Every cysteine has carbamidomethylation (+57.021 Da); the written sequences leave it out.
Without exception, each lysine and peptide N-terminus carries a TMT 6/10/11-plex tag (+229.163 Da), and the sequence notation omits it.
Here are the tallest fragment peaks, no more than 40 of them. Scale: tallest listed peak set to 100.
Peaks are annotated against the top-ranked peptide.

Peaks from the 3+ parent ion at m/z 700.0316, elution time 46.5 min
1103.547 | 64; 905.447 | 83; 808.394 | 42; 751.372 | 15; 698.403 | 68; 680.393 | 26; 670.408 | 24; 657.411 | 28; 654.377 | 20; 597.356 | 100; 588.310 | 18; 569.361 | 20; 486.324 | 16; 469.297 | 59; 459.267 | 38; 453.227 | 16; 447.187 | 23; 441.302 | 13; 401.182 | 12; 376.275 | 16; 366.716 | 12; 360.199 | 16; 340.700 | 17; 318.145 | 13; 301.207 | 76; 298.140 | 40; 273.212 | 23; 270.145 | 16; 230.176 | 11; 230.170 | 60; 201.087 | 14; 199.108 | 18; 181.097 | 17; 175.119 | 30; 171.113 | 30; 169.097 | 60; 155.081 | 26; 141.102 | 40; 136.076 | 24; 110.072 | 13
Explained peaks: y1 +R (175.119), y3 +GQ (360.199), y4 +V (459.267), y5 +E (588.310), y6 +Y (751.372), y7 +G (808.394), y8 +P (905.447), y8^2+ (453.227), y10 +PT (1103.547), b1 +A (301.207), b3 +PA (469.297), b4 +Q (597.356), b5 +T (698.403), b5-H2O (680.393), a1 (273.212), a3 (441.302), a4 (569.361), a5 (670.408), int(PA-CO) (141.102), int(PG) (155.081), int(PA) (169.097), int(TP-CO) (171.113), int(TP-H2O) (181.097), int(TP) (199.108), int(AE) (201.087), int(TPA) (270.145), int(PAE) (298.140), int(PGY) (318.145), int(PGYE) (447.187), immonium Y (136.076), tag ion (230.170)
Likeliest peptide: APAQTPAEPTPGYEVGQR
Chance of being right: 0.99
Competing matches: none in contention
Formula: C89[13C]4H145N24[15N]O30
Calculated monoisotopic mass: 2097.0694 Da
Error: +1.7 ppm
Intensity explained: 88%
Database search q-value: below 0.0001
Protein match: Tuberin (TSC2, P49815)
Protein positions: 1776-1793
Taxon: Homo sapiens
Order taken from the database: P2-A3, P6-E8, P9-T10, G16-Q17

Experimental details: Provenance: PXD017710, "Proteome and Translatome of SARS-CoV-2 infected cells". Sampled organism(s): Homo sapiens. Sample conditions: run type: fraction series; material: cells; fraction: 2. The proteins underwent trypsin digestion. Instrument: Q Exactive HF (fragmentation by HCD).